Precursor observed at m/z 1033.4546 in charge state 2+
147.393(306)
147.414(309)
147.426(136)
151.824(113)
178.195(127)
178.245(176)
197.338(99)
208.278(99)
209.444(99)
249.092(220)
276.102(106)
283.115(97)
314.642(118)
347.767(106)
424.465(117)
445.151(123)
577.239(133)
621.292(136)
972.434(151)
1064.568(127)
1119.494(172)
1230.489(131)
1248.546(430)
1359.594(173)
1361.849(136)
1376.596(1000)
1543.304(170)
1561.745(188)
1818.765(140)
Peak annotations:
| m/z | ion |
|---|---|
| 621.292 | y5 |
| 972.434 | y8 |
| 1119.494 | y9 |
| 1248.546 | y10 |
| 1376.596 | y11 |
| 249.092 | b2 |
| 577.239 | b5 |
| 1359.594 | y11-NH3 |
| 276.102 | int. M(+15.99)Q |
Possible sequences:
- TM(+15.99)QEAIQEFSYTTEESR [90%]
Modifications: oxidation on M2; Formula: C86H132N22O35S; Monoisotopic mass: 2064.8946 Da; Residues whose order the peaks leave open: T1-M2, Q3-A5, S10-T12, T13-R17

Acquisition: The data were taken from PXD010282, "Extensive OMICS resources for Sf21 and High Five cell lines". Organisms in this study: Spodoptera frugiperda and Trichoplusia ni. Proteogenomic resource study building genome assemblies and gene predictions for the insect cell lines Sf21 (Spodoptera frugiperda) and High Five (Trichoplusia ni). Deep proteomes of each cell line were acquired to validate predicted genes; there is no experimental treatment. Digestion enzyme: trypsin. The software merged each recognised isotope cluster into one peak at charge 1.